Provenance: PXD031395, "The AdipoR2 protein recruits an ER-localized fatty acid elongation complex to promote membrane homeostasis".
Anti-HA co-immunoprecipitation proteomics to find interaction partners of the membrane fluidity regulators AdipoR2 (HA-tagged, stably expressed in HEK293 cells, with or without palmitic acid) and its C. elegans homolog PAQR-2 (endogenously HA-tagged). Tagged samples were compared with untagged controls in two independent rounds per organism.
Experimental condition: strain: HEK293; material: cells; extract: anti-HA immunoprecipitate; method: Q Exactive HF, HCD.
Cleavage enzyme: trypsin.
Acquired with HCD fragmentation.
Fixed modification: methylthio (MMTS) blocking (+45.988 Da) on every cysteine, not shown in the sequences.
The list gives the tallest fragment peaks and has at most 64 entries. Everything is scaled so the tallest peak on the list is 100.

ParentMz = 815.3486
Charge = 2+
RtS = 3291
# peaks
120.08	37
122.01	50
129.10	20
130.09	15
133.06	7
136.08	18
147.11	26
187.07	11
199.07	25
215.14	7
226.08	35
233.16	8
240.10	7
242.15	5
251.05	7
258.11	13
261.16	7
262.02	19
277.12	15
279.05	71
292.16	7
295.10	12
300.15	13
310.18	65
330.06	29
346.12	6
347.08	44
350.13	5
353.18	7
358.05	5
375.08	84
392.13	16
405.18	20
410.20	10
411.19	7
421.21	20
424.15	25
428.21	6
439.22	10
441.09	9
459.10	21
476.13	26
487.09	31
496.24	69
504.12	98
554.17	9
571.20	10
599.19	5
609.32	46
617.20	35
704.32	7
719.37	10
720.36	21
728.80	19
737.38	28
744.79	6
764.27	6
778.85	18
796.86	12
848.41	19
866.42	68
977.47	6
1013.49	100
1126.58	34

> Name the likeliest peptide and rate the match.
(-17.03)-QNCELFEQLGEYK
Confidence: 99%
Competing matches: none in contention

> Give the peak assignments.
120.08: F immonium | 129.10: y1-H2O | 130.09: y1-NH3 | 136.08: Y immonium | 147.11: y1 | 187.07: internal-GE | 226.08: b2 | 233.16: internal-LF-CO | 240.10: internal-EQ-H2O | 242.15: internal-QL | 251.05: internal-CE-CO | 258.11: internal-EQ | 261.16: internal-LF | 277.12: internal-FE | 279.05: internal-CE | 292.16: y2-H2O | 300.15: internal-LGE | 310.18: y2 | 347.08: a3 | 350.13: internal-GEY | 358.05: b3-NH3 | 375.08: b3 | 392.13: internal-CEL | 405.18: internal-FEQ | 421.21: y3-H2O | 428.21: internal-EQLG | 439.22: y3 | 476.13: a4 | 487.09: b4-NH3 | 496.24: y4 | 504.12: b4 | 599.19: b5-H2O | 609.32: y5 | 617.20: b5 | 719.37: y6-H2O | 720.36: y6-NH3 | 737.38: y6 | 764.27: b6 | 848.41: y7-H2O | 866.42: y7 | 1013.49: y8 | 1126.58: y9

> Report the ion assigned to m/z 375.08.
m/z 375.08 is labelled b3, which refers to the first 3 residues (QNC), charge 1+.

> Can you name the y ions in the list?
y1, y2, y3, y4, y5, y6, y7, y8 and y9.